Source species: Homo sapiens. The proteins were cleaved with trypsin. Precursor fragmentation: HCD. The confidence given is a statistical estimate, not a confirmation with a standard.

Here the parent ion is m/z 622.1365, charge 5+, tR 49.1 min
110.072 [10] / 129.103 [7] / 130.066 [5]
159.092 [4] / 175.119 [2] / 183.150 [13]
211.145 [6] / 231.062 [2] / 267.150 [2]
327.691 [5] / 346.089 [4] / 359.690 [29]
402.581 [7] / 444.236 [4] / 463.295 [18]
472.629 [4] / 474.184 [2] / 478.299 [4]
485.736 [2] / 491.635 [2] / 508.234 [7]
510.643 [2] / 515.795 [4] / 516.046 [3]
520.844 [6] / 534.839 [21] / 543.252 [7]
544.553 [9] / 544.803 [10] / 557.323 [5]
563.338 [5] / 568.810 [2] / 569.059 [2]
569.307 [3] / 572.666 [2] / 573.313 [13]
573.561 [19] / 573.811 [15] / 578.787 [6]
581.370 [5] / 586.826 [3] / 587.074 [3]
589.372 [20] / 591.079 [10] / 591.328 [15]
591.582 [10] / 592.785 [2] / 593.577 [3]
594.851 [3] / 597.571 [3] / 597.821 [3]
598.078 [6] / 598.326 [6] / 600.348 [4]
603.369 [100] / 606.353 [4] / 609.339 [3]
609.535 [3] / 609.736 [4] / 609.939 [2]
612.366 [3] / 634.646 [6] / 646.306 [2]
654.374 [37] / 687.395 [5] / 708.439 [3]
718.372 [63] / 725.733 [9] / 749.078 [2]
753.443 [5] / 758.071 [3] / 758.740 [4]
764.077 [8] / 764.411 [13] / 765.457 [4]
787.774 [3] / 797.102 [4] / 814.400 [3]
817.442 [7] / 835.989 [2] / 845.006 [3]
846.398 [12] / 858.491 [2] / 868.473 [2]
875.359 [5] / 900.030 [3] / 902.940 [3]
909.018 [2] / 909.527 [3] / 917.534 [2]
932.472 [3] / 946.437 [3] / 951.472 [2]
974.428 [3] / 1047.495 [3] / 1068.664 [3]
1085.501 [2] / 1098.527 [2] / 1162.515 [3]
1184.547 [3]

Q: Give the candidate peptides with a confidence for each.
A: GYRRPVLLLHPLGGWTKDDDVPLM[+15.9949]WR
Confidence: confident
Other possibilities: none

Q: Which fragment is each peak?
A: 110.072: immonium H; 159.092: immonium W; 175.119: y1; 183.150: int(PL-CO); 211.145: int(PL); 231.062: int(DD); 267.150: b4++; 327.691: y5-CH4SO++; 346.089: int(DDD); 359.690: y5++; 402.581: b10+++; 444.236: y3-CH4SO; 472.629: b12+++; 474.184: int(KDDD); 478.299: b8++; 491.635: b13+++; 508.234: y3; 510.643: b14+++; 534.839: b9++; 557.323: y4-CH4SO; 572.666: b15+++; 594.851: b10-NH3++; 603.369: b10++; 606.353: b16+++; 609.339: prec-CH4SO^5; 609.535: prec-CH4SO^5 iso1; 609.736: prec-CH4SO^5 iso2; 609.939: prec-CH4SO^5 iso3; 634.646: y16+++; 654.374: y5-CH4SO; 687.395: b18+++; 708.439: b12++; 718.372: y5; 725.733: b19+++; 753.443: y6-CH4SO; 764.077: b20+++; 764.411: b20+++ iso1; 765.457: b14++; 797.102: b21+++; 814.400: y14-CH4SO++; 817.442: y6; 846.398: y14++; 858.491: b15++; 868.473: y7-CH4SO; 900.030: b16-H2O++; 902.940: y15++; 909.018: b16++; 909.527: b16++ iso1; 932.472: y7; 951.472: y16++; 1047.495: y8; 1068.664: b9; 1098.527: y9-CH4SO; 1162.515: y9